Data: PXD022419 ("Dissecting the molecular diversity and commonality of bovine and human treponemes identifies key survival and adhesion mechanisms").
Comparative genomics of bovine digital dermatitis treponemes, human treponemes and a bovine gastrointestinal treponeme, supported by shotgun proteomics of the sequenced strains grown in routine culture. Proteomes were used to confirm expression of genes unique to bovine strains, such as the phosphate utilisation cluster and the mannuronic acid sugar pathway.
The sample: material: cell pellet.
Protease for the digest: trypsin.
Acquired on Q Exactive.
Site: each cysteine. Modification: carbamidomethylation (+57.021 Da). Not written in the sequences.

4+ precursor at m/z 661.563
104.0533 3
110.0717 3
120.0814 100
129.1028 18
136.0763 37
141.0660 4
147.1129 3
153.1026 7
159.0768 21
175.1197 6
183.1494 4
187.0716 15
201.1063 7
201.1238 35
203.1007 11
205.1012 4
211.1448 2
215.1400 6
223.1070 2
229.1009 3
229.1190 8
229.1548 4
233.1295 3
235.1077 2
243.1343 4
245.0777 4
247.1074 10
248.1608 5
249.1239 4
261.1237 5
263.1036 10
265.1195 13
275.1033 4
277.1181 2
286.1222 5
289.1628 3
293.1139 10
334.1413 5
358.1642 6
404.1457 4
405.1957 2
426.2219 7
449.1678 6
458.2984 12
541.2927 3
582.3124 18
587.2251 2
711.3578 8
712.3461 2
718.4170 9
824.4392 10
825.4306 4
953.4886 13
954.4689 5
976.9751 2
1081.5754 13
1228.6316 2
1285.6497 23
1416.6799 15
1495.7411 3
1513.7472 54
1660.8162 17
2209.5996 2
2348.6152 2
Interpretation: DAFDIEYEFPMGFKELEGVHNR [firm]
PTMs: none
Chemical formula: C120H171N29O37S
Share of listed intensity explained: 74%
Backbone bonds with an ion: 15 of 21
Order taken from the database: D1-A2, I5-E6, Y7-E8, P10-G12, G18-V19
Peaks accounted for:
175.1197: y1
289.1628: y2
426.2219: y3
582.3124: y5
711.3578: y6
824.4392: y7
953.4886: y8
1081.5754: y9
541.2927: y9 2+
1228.6316: y10
1513.7472: y13
1660.8162: y14
976.9751: y16 2+
187.0716: b2
334.1413: b3
449.1678: b4
205.1012: y3-NH3 2+
1495.7411: y13-H2O
159.0768: a2
201.1063: internal PM-CO
201.1238: internal DI-CO
215.1400: internal IE-CO
229.1009: internal PM
229.1190: internal DI
235.1077: internal FD-CO
243.1343: internal IE
249.1239: internal EF-CO
263.1036: internal FD
265.1195: internal EY-CO
275.1033: internal EY-H2O
277.1181: internal EF
286.1222: internal PMG
293.1139: internal EY
358.1642: internal DIE
104.0533: Imm-M
110.0717: Imm-H
120.0814: Imm-F
136.0763: Imm-Y